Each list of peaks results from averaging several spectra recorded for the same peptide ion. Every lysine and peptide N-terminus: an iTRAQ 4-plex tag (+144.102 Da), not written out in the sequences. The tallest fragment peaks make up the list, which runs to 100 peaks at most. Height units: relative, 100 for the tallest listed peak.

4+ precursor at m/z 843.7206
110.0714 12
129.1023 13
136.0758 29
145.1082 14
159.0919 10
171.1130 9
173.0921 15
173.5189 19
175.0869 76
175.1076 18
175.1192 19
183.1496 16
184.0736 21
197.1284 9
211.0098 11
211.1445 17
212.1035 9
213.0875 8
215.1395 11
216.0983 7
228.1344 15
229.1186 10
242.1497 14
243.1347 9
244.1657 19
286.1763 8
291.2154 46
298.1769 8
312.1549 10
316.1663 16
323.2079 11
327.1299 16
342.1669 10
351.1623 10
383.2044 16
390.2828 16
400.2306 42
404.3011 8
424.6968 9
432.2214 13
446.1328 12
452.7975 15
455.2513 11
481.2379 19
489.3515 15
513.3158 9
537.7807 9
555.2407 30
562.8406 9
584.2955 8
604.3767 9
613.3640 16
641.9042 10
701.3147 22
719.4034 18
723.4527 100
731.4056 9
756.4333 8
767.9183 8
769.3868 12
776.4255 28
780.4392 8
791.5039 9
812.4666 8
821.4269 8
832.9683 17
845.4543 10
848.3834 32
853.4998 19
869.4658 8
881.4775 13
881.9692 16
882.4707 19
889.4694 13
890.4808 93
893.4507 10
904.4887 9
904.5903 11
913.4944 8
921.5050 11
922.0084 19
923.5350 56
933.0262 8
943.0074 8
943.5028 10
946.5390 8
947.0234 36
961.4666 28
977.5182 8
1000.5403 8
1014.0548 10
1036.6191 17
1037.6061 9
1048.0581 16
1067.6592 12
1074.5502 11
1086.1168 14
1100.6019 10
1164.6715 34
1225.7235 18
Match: KFLNLYGTPDNIDIW[Oxidation]IGAIAEPLLPGAR
Confidence in the match: 0.99
PTMs: oxidation on W15 | Molecular formula: C152[13C]6H247N37[15N]2O42 | Matched intensity: 51% | Bond coverage: 18 of 27
Fragment assignments: {"Imm-Y": 136.0758, "intact tag": 145.1082, "Imm-W": 159.0919, "int IG": 171.1130, "y1": 175.1192, "int PL-CO": 183.1496, "int PL": 211.1445, "int PD": 213.0875, "int LN": 228.1344, "int ID": 229.1186, "int IGA": 242.1497, "int IW[Oxidation]": 316.1663, "int PDN": 327.1299, "y4-NH3": 383.2044, "y4": 400.2306, "b5^2": 452.7975, "y5": 513.3158, "int PDNID": 555.2407, "b7^2": 562.8406, "b8^2": 613.3640, "b10^2": 719.4034, "y7": 723.4527, "b11-NH3^2": 767.9183, "b11^2": 776.4255, "b4": 791.5039, "b12^2": 832.9683, "b13-H2O^2": 881.4775, "b13-NH3^2": 881.9692, "b13-NH3^2 13C": 882.4707, "b13^2": 890.4808, "b5": 904.5903, "y9": 923.5350, "b14^2": 947.0234, "y10": 1036.6191, "y10 13C": 1037.6061, "b15^2": 1048.0581, "b6": 1067.6592, "y12": 1164.6715, "b8": 1225.7235}

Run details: Sample from Plasmodium falciparum. Spectra were acquired by HCD fragmentation.